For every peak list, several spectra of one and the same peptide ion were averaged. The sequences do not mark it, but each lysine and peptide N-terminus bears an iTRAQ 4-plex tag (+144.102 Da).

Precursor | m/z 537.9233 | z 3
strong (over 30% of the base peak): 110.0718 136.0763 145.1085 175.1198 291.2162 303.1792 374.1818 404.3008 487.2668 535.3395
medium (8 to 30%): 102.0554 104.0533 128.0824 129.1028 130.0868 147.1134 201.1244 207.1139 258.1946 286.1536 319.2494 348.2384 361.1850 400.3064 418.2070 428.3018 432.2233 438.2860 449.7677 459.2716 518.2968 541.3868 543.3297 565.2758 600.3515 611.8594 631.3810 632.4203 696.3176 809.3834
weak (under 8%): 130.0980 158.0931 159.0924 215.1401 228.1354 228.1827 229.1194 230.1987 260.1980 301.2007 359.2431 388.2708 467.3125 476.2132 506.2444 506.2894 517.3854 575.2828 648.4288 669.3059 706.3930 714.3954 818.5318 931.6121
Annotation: y1 +R (175.1198), y2 +Q (303.1792), y3 +D (418.2070), y4 +F (565.2758), y5 +M (696.3176), b2 +ND (374.1818), b3 +L (487.2668), b4 +L (600.3515), b5 +N (714.3954), y1-NH3 (158.0931), y2-NH3 (286.1536), a3 (459.2716), imm(M) (104.0533), tag ion (145.1085)
Match: NDLLNSDMFDQR
ID confidence: secure, 99%
Other possibilities: -
Modifications: only the fixed ones
Explained intensity: 30%
Bonds covered: 9 of 11
Stretches of unproven order: N1-D2, S6-D7

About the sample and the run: The material is from Plasmodium falciparum. Fragmented using HCD.